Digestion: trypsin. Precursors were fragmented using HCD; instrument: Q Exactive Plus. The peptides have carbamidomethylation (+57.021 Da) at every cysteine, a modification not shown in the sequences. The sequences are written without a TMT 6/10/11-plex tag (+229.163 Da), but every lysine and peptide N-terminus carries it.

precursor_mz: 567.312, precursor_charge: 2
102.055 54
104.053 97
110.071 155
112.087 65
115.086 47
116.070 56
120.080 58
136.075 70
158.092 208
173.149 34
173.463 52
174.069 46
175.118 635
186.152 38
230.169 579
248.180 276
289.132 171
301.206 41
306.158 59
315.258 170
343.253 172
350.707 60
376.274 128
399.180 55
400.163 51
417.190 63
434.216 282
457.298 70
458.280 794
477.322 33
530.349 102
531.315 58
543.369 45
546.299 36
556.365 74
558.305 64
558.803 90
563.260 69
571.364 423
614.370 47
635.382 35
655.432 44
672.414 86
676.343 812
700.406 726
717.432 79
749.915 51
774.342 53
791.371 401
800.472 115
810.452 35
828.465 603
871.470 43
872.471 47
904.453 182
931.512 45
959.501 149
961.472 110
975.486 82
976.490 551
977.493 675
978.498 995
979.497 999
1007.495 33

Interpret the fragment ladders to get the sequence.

The precursor is at m/z 567.312, its charge is 2+, and its neutral mass is 1132.609 Da.

For the y series, read from the C-terminus and start from water plus a proton (19.018):
y1 175.118: +156.100 = R
y2 306.158: +131.040 = M
y3 434.216: +128.058 = Q
y4 563.260: +129.044 = E
y5 676.343: +113.083 = L/I
y6 791.371: +115.028 = D
Delta (MH+ - last y): 342.25 = L/I with the terminal +229.16

b-ion ladder, read starting at the N-terminus, from a single proton (1.007):
b1 343.253: +342.246 = L/I with the terminal +229.16
b2 458.280: +115.027 = D
b3 571.364: +113.084 = L/I
b4 700.406: +129.042 = E
b5 828.465: +128.059 = Q
b6 959.501: +131.036 = M
(MH+ - H2O) less the final b ion: 156.11 = R

Match = IDIEQMR, mass (calc.) = 1132.611 Da. Telling L from I takes more than these masses.

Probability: 99%
Explained peaks: 102.055 imm. E; 104.053 imm. M; 112.087 imm. R-NH3; 158.092 y1-NH3; 175.118 y1; 230.169 intact tag; 289.132 y2-NH3; 306.158 y2; 315.258 a1; 343.253 b1; 417.190 y3-NH3; 434.216 y3; 458.280 b2; 543.369 a3; 558.305 precursor-H2O 2+; 558.803 precursor-NH3 2+; 563.260 y4; 571.364 b3; 672.414 a4; 676.343 y5; 700.406 b4; 774.342 y6-NH3; 791.371 y6; 800.472 a5; 810.452 b5-H2O; 828.465 b5; 931.512 a6; 959.501 b6